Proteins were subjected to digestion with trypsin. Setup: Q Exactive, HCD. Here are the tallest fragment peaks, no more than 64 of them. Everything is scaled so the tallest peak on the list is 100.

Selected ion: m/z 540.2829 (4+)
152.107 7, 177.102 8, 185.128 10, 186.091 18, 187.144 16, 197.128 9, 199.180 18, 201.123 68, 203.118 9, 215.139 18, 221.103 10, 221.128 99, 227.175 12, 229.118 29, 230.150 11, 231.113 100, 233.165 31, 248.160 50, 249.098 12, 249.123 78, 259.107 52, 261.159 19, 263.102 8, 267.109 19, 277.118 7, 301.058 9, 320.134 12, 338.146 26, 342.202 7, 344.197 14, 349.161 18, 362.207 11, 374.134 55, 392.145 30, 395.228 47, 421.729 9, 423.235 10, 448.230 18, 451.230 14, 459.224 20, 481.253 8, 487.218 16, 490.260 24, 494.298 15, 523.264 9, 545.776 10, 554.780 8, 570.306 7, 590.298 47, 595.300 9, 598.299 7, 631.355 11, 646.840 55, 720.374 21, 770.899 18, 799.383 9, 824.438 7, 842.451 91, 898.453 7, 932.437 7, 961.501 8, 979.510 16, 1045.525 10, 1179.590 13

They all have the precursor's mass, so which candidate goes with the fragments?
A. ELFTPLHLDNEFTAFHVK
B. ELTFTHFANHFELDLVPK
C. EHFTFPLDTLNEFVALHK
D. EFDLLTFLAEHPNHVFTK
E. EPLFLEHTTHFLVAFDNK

(D)
Matched b and y ions per candidate: 2 for A, 0 for B, 1 for C, 16 for D and 2 for E.

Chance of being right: 99%
Peaks accounted for: y2 = 248.16 | y3 = 395.23 | y4 = 494.30 | y5 = 631.36 | y7 = 842.45 | y7^2 = 421.73 | y8^2 = 490.26 | y9^2 = 554.78 | y10^2 = 590.30 | y11^2 = 646.84 | y12^2 = 720.37 | y13^2 = 770.90 | b2 = 277.12 | b3 = 392.15 | b8 = 979.51 | b10 = 1179.59 | y2-H2O = 230.15 | y7-H2O = 824.44 | y8-H2O^2 = 481.25 | y9-H2O^2 = 545.78 | b2-H2O = 259.11 | b3-H2O = 374.13 | b4-H2O = 487.22 | b8-H2O = 961.50 | a2 = 249.12 | internal LA = 185.13 | internal LT-CO = 187.14 | internal LT-H2O = 197.13 | internal LL-CO = 199.18 | internal DL-CO = 201.12 | internal LT = 215.14 | internal LL = 227.18 | internal DL = 229.12 | internal FL-CO = 233.17 | internal EH-H2O = 249.10 | internal FL = 261.16 | internal FD = 263.10 | internal EH = 267.11 | internal AEH-H2O = 320.13 | internal AEH = 338.15 | internal DLL = 342.20 | internal LTF-H2O = 344.20 | internal HPN = 349.16 | internal LTF = 362.21 | internal PNHV = 448.23 | internal LAEH = 451.23 | internal PNHVF = 595.30